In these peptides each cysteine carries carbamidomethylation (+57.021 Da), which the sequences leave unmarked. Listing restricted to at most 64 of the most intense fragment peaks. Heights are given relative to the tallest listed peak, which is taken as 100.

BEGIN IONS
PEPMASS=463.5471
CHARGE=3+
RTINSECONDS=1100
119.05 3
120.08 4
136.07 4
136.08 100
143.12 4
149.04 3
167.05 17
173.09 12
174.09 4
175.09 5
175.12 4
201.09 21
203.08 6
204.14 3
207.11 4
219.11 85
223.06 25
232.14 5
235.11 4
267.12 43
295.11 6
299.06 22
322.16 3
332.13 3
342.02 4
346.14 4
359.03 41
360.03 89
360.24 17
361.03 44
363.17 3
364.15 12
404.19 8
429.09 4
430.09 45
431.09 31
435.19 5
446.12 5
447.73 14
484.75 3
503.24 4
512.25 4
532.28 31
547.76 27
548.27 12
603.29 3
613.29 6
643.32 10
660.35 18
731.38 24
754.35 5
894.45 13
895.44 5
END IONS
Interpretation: YMAEYAQGDGRK 99%
Modified residues: none; Chemical formula: C59H89N17O20S; Calculated mass: 1387.6190 Da; Mass error: +0.3 ppm; Bond coverage: 8 of 11; Order taken from the database: G8-D9, G10-K12
Explained peaks: 136.08 immonium Y; 267.12 a2; 532.28 y5; 547.76 y10^2; 731.38 y7; 660.35 y6; 360.24 y3; 447.73 y8^2; 894.45 y8; 364.15 AEY internal; 643.32 y6-17; 295.11 b2; 613.29 y11^2; 435.19 AEYA internal; 503.24 y9-18^2; 512.25 y9^2; 332.13 MAE internal; 322.16 y6-17^2; 363.17 YAQ internal

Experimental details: Experimental condition: organism: Medusavirus; material: purified virus particles; extract: whole virion proteins, tryptic digest; genome: AP018495. The protein sample was treated with trypsin for digestion. The mass spectrometer was Q Exactive Plus.